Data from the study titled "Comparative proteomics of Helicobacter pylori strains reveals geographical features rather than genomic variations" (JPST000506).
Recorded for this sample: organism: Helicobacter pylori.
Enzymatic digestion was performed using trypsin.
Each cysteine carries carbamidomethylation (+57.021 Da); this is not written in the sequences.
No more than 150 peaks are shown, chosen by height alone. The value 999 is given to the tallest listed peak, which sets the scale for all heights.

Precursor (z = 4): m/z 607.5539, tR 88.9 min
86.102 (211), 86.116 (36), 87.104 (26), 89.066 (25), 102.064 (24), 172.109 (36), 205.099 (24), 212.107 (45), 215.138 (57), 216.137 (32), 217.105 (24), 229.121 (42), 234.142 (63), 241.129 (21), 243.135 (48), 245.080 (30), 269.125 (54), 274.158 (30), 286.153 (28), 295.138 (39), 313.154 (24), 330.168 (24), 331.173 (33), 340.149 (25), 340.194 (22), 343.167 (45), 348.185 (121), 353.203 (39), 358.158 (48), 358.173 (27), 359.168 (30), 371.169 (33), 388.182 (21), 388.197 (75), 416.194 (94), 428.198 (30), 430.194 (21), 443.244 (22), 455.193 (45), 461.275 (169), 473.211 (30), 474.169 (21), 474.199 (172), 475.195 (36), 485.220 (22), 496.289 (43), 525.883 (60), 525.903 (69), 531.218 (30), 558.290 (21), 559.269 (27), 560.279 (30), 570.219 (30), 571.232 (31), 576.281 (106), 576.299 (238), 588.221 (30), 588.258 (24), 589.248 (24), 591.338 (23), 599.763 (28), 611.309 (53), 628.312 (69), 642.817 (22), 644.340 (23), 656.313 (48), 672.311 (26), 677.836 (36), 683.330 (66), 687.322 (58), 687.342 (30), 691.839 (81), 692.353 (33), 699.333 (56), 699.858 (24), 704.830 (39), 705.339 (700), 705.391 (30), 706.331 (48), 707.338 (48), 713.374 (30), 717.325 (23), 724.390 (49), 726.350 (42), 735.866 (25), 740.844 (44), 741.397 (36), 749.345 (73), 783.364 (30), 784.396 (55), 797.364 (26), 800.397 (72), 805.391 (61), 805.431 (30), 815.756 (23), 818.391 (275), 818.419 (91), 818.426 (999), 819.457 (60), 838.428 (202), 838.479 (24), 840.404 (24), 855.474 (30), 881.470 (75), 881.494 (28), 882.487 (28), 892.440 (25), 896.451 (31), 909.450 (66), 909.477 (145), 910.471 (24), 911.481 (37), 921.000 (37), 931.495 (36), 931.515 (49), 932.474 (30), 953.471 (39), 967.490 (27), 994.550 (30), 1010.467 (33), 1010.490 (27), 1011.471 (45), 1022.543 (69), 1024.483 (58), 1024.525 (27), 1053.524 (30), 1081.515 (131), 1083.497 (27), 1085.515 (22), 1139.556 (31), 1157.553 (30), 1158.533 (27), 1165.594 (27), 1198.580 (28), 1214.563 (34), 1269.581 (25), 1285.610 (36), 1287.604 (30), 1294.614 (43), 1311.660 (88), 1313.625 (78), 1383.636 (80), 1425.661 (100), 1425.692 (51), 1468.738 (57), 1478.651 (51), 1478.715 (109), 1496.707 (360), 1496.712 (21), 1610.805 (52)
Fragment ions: {"234.142": "y(2) +SK", "348.185": "y(3) +N", "461.275": "y(4) +L", "576.299": "y(5) +D", "705.339": "y(6) +E", "818.426": "y(7) +L", "931.515": "y(8) +I", "212.107": "b(3) +GGP", "269.125": "b(4) +G", "416.194": "b(5) +F", "473.211": "b(6) +G", "1083.497": "b(11)", "656.313": "b(13)^2 +DL", "1425.661": "b(14) +N", "1496.707": "b(15) +A", "805.391": "b(16)^2 +I", "216.137": "y(2)-18", "558.290": "y(5)-18", "559.269": "y(5)-17", "687.322": "y(6)-18", "800.397": "y(7)-18", "911.481": "y(16)-18^2", "455.193": "b(6)-18", "570.219": "b(7)-18", "1294.614": "b(13)-17", "704.830": "b(14)-17^2", "1478.715": "b(15)-18", "241.129": "a(4)", "388.197": "a(5)", "215.138": "internal IE-28", "243.135": "internal IE", "340.149": "internal LED-18", "358.158": "internal LED", "359.168": "internal GPGF", "430.194": "internal DLNS", "474.199": "internal PGFGD", "496.289": "internal PIER", "611.309": "internal PIERD"}
Rank 1: GGPGFGDPIERDLNAILEDLNSK, confident
Formula: C105H167N29O37
Precursor error: -8.8 ppm
Intensity explained: 46%
Bond coverage: 14 of 22
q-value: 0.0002
Measured neutral mass: 2426.186 Da
Residues whose order the peaks leave open: G1-P3, D7-R11, D12-L13, S22-K23